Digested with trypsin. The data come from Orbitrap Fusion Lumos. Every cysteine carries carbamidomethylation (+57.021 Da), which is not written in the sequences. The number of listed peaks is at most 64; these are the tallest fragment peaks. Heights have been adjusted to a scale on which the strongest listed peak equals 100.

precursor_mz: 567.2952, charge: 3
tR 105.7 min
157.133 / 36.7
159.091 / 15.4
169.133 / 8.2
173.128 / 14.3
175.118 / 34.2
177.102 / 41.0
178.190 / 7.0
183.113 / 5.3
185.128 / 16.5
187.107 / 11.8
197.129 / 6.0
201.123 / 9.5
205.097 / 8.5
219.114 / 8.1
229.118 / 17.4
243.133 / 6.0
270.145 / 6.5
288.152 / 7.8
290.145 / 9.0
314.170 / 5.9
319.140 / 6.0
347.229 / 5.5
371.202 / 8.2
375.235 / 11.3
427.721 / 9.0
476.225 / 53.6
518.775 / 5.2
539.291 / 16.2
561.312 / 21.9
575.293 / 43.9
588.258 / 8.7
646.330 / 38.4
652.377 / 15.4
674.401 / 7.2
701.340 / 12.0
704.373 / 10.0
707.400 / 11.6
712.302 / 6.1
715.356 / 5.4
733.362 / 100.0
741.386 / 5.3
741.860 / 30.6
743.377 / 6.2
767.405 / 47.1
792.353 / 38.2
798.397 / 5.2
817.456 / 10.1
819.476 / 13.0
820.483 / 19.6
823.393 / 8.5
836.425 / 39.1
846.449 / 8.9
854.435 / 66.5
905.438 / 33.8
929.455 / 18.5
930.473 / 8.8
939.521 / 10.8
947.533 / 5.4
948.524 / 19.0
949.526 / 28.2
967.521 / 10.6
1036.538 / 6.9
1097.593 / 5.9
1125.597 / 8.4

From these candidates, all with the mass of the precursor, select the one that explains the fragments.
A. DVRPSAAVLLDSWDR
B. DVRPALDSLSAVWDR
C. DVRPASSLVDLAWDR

Select B (DVRPALDSLSAVWDR). The matched b and y ions number 4 for A, 16 for B and 5 for C.

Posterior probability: 0.99
Fragment ions:
mz,ion
175.118,y1 +R
290.145,y2 +D
476.225,y3 +W
575.293,y4 +V
288.152,y4^2
646.330,y5 +A
733.362,y6 +S
846.449,y7 +L
371.202,b3 +DVR
539.291,b5 +PA
652.377,b6 +L
767.405,b7 +D
854.435,b8 +S
427.721,b8^2
967.521,b9 +L
1125.597,b11 +SA
715.356,y6-18
177.102,b3-18^2
836.425,b8-18
1036.538,b10-18
518.775,b10-18^2
187.107,a2
939.521,a9
1097.593,a11
157.133,int(AL-28)
173.128,int(SL-28)
183.113,int(SL-18)
185.128,int(AL)
201.123,int(SL)
229.118,int(LD)
159.091,imm. W